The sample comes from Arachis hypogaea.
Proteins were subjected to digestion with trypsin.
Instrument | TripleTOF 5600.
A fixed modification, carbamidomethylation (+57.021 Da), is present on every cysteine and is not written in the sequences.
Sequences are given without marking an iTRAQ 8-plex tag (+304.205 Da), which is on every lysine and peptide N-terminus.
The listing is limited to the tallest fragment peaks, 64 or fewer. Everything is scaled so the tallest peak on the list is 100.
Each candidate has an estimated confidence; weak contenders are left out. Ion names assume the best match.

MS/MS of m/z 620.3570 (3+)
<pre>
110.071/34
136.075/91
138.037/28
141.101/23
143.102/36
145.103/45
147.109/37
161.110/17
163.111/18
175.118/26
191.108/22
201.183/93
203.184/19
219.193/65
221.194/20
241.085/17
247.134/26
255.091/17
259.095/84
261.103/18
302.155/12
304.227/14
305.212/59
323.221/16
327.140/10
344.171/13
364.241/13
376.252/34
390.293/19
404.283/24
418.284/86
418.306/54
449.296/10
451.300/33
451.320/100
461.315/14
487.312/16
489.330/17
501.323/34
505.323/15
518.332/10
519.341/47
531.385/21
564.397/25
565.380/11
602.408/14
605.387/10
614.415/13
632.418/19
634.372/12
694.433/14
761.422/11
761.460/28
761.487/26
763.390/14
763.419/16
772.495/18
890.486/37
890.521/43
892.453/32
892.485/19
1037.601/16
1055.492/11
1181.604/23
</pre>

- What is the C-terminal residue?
  The residue is lysine (K).

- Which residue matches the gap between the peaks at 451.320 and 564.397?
  A residue mass of 113.084, that of leucine or isoleucine (L/I), matches the observed gap of 113.077.

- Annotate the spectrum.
  451.320 (y1 +K) | 564.397 (y2 +L) | 519.341 (b2 +IT) | 632.418 (b3 +I) | 761.460 (b4 +E) | 890.521 (b5 +E) | 1037.601 (b6 +F) | 501.323 (b2-H2O) | 614.415 (b3-H2O) | 390.293 (a1) | 305.212 (intact tag)

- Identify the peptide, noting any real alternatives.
  ITIEEFEELK
Confidence: firm

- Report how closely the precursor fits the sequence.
  Error in ppm: -3.1 (calculated m/z 620.3589).